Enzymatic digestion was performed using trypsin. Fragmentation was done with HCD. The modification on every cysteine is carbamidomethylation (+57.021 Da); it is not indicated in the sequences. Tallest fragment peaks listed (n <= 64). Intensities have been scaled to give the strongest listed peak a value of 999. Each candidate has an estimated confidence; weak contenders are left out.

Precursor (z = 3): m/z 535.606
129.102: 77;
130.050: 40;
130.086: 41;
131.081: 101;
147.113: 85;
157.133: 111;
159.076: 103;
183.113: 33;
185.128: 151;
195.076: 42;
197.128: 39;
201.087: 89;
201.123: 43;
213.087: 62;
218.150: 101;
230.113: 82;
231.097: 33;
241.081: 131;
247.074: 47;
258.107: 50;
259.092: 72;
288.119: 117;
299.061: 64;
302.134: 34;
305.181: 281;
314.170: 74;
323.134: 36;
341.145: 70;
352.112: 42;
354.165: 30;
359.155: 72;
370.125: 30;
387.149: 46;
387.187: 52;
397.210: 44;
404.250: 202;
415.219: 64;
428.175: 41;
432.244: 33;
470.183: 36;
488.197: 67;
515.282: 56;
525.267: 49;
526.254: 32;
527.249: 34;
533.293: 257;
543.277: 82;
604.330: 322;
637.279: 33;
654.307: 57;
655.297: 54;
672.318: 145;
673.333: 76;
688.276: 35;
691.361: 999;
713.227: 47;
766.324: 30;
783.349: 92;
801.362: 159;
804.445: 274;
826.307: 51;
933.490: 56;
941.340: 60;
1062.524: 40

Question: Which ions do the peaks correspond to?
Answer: 147.113 (y1) | 218.150 (y2) | 305.181 (y3) | 404.250 (y4) | 533.293 (y5) | 604.330 (y6) | 691.361 (y7) | 804.445 (y8) | 933.490 (y9) | 1062.524 (y10) | 185.128 (b2) | 314.170 (b3) | 415.219 (b4) | 543.277 (b5) | 672.318 (b6) | 801.362 (b7) | 129.102 (y1-18) | 130.086 (y1-17) | 201.123 (y2-17) | 515.282 (y5-18) | 397.210 (b4-18) | 525.267 (b5-18) | 526.254 (b5-17) | 654.307 (b6-18) | 655.297 (b6-17) | 783.349 (b7-18) | 157.133 (a2) | 131.081 (internal SA-28) | 159.076 (internal SA) | 201.087 (internal AE) | 213.087 (internal ET-18) | 230.113 (internal TQ) | 231.097 (internal ET) | 241.081 (internal EE-18) | 258.107 (internal QE) | 259.092 (internal EE) | 288.119 (internal SAE) | 302.134 (internal AET) | 341.145 (internal ETQ-18) | 359.155 (internal ETQ) | 387.149 (internal QEE) | 387.187 (internal SAEV) | 488.197 (internal ETQE)

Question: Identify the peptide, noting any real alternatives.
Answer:
1. LAETQEEISAEVSAK | 0.99

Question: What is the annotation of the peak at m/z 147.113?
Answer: The signal at m/z 147.113 corresponds to y1, namely the last residue (K), charge 1+.

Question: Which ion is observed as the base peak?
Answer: The signal at m/z 691.361 is annotated y7: the last 7 residues (SAEVSAK), charge 1+.

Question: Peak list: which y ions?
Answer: y1, y2, y3, y4, y5, y6, y7, y8, y9 and y10.

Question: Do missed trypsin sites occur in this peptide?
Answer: There are none.